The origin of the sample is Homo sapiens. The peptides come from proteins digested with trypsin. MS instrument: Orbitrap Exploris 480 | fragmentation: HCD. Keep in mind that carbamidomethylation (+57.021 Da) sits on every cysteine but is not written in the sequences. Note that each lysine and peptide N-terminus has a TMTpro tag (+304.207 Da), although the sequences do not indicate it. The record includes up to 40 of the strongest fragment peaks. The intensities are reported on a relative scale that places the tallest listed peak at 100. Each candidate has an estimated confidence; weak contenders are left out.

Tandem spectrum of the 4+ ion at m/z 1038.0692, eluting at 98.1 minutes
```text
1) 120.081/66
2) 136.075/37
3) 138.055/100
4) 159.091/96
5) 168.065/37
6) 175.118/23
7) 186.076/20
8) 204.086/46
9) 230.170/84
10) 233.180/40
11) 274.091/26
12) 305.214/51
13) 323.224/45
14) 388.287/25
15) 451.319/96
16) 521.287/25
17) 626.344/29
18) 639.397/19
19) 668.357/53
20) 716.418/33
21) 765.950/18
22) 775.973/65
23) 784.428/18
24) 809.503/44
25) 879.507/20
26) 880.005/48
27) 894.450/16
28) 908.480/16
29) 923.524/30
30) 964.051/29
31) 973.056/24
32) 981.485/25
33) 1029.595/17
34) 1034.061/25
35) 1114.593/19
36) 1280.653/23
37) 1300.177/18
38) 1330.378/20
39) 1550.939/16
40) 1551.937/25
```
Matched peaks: 159.09 [imm. W], 451.32 [y1], 120.08 [imm. F], 775.97 [y9²⁺], 668.36 [b3], 305.21 [whole tag], 809.50 [y5], 521.29 [b2], 1551.94 [y9 iso1], 981.49 [b6], 1280.65 [b8], 639.40 [y3], 894.45 [b5], 1550.94 [y9]
Candidates, best first:
1) SEFPESWLWNVEDLKEPPKN[+0.9840]GISTK isolated at M+1 (weak, 50%)
2) SEFPESWLWN[+0.9840]VEDLKEPPKN[+0.9840]GISTK (very weak, 30%)
The extra dalton could be deamidation or an isotope peak.
Source protein: Complement C3 (C3, P01024)
Protein positions: 765-789
Species: Homo sapiens